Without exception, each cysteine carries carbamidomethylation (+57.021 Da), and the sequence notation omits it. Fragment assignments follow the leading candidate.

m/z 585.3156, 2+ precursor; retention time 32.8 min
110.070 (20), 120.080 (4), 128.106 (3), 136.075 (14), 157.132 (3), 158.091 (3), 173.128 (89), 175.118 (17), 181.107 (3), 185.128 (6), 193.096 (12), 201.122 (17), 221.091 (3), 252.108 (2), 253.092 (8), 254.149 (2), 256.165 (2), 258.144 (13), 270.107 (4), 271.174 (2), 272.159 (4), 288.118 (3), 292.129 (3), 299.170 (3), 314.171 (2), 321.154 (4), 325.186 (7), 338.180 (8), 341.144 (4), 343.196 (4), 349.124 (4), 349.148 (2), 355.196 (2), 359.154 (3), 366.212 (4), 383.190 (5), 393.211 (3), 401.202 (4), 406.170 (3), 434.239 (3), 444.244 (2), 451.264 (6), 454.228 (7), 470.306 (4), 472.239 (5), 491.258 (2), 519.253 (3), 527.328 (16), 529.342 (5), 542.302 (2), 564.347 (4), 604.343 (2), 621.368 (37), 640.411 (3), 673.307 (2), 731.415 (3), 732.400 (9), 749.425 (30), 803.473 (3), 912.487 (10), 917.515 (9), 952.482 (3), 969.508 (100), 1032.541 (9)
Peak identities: [(175.12, "y1"), (338.18, "y2"), (451.26, "y3"), (564.35, "y4"), (621.37, "y5"), (749.43, "y6"), (912.49, "y7"), (969.51, "y8"), (201.12, "b2"), (258.14, "b3"), (158.09, "y1-NH3"), (321.15, "y2-NH3"), (434.24, "y3-NH3"), (604.34, "y5-NH3"), (732.40, "y6-NH3"), (952.48, "y8-NH3"), (173.13, "a2"), (193.10, "int GY-CO"), (221.09, "int GY"), (292.13, "int YQ"), (299.17, "int QGL"), (349.15, "int GYQ"), (406.17, "int GYQG"), (136.08, "imm(Y)")]
Sequences that fit:
* SIGYQGLIYR (99%)
Elemental formula: C54H84N14O15
Error: -6.3 ppm
Intensity explained: 68%
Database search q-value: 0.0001
Precursor neutral mass: 1168.617 Da
Order not shown by the fragments: S1-I2

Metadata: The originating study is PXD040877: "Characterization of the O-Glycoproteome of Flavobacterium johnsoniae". Source species: Flavobacterium johnsoniae UW101. Cleavage enzyme: trypsin. Note that the instrument was Orbitrap Fusion Lumos.